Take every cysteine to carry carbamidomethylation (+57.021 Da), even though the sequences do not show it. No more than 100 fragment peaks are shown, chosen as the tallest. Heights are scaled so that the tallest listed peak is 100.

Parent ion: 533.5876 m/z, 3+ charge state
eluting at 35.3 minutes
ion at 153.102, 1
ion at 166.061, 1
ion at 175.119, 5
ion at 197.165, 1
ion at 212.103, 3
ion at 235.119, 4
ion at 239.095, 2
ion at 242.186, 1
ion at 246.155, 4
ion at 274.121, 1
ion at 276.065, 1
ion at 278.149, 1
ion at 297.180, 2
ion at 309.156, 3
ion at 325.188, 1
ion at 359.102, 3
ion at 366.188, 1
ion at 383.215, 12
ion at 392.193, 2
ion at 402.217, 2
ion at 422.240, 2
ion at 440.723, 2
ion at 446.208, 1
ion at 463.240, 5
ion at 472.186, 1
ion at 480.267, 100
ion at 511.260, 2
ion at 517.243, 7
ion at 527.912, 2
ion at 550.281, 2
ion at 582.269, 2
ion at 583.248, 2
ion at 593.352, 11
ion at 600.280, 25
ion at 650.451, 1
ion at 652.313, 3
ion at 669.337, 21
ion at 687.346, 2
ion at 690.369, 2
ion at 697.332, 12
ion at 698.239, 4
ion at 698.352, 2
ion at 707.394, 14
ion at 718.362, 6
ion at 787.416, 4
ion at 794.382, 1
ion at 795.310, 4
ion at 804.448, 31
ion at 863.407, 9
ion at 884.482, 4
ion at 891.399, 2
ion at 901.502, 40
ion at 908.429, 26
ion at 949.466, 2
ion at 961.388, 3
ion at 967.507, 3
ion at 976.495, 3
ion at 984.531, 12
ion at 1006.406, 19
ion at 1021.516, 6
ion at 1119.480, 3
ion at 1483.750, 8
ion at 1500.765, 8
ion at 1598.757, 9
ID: KLCDT(+79.97)PPNLPHAR
Est. probability: 0.99
Formula: C65H108N21O22PS
Calculated monoisotopic mass: 1597.7436 Da
Bond coverage: 11 of 12
Neutral mass: 1597.741 Da
Residues whose order the peaks leave open: K1-L2
Matched peaks: y1 at 175.119, internal-PN at 212.103, internal-PH at 235.119, b2 at 242.186, y2 at 246.155, internal-LC at 274.121, internal-CD at 276.065, y5^2+ at 297.180, internal-PPN at 309.156, internal-PNL at 325.188, y3-NH3 at 366.188, y3 at 383.215, b3 at 402.217, internal-PPNL at 422.240, y4-NH3 at 463.240, y4 at 480.267, b9-H3PO4^2+ at 511.260, b4 at 517.243, parent-NH3^3+ at 527.912, y10-H3PO4^2+ at 550.281, y5 at 593.352, b5-H3PO4 at 600.280, y6-NH3 at 690.369, b6-H3PO4 at 697.332, y6 at 707.394, y7-NH3 at 787.416, b7-H3PO4 at 794.382, b6 at 795.310, y7 at 804.448, y8-NH3 at 884.482, y8 at 901.502, b8-H3PO4 at 908.429, y9-H3PO4 at 984.531, b8 at 1006.406, b9-H3PO4 at 1021.516, b9 at 1119.480, parent at 1598.757

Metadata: The sample was taken from Carassius carassius. Recorded for this sample: material: brain; extract: phosphopeptides (TiO2 enrichment). The proteins underwent trypsin digestion. Acquired on Q Exactive.